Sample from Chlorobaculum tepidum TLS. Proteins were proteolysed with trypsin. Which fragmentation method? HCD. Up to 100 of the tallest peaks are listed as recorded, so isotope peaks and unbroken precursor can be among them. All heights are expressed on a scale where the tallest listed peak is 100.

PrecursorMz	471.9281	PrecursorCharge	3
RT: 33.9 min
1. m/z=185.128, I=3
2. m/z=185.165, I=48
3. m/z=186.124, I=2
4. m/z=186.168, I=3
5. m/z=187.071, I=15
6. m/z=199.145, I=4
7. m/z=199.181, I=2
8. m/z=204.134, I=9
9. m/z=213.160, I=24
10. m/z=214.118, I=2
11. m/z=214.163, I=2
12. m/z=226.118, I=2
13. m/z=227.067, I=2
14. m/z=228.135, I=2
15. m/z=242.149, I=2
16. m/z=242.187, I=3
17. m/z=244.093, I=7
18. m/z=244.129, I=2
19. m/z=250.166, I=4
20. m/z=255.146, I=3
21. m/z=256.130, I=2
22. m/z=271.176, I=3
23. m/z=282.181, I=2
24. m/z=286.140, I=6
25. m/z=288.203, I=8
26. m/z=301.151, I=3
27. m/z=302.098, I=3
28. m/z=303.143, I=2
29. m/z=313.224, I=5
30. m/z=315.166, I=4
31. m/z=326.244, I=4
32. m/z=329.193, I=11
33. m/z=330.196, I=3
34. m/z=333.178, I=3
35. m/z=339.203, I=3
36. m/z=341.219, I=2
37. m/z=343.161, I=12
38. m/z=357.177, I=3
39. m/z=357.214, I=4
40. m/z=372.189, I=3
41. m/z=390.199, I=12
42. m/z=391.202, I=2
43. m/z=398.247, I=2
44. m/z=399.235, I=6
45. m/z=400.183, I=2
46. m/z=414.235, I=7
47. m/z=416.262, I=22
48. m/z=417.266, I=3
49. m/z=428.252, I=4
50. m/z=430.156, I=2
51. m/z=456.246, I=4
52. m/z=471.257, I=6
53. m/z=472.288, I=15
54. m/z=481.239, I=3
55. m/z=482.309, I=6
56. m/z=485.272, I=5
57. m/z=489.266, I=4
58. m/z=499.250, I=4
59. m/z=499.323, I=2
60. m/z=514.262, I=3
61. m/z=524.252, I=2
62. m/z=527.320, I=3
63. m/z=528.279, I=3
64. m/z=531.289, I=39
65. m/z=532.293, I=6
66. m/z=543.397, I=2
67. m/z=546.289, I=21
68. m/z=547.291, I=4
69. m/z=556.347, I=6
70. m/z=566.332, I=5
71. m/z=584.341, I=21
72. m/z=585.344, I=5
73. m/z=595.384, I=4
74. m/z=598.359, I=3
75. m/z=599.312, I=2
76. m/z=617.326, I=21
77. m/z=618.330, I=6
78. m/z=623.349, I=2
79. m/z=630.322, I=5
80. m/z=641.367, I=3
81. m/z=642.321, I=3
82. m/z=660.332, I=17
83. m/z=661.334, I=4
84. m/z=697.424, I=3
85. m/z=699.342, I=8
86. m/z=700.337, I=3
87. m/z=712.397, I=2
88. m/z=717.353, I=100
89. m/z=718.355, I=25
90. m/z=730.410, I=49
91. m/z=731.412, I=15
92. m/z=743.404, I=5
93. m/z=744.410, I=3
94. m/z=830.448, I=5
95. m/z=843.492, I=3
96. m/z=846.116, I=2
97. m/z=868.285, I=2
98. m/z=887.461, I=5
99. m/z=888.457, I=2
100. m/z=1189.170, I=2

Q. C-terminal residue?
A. Arginine, symbol R.

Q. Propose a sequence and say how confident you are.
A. LKDAVGIGEDQLR (99%)

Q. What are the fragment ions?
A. 187.071 int DA | 228.135 int AVG | 242.149 int QL | 242.187 b2 | 244.093 int DQ | 244.129 int KD | 271.176 y2-NH3 | 286.140 int DAV | 288.203 y2 | 302.098 int GED | 315.166 int KDA | 339.203 b3-H2O | 341.219 int AVGI | 343.161 int DAVG | 357.177 int DQL | 357.214 b3 | 399.235 y3-NH3 | 414.235 int KDAV | 416.262 y3 | 417.266 y3 isotope | 428.252 b4 | 430.156 int GEDQ | 499.323 a5 | 514.262 y4-NH3 | 527.320 b5 | 531.289 y4 | 532.293 y4 isotope | 556.347 a6 | 566.332 b6-H2O | 584.341 b6 | 585.344 b6 isotope | 642.321 y5-H2O | 660.332 y5 | 661.334 y5 isotope | 697.424 b7 | 699.342 y6-H2O | 717.353 y6 | 718.355 y6 isotope | 887.461 y8 | 888.457 y8 isotope
Likely interfering peptide: VILAGVGEGK, 2+, precursor 471.78. Ions: 204.134 y2 | 213.160 b2 | 326.244 b3 | 333.178 y3 | 390.199 y4 | 489.266 y5 | 546.289 y6 | 617.326 y7 | 730.410 y8 | 843.492 y9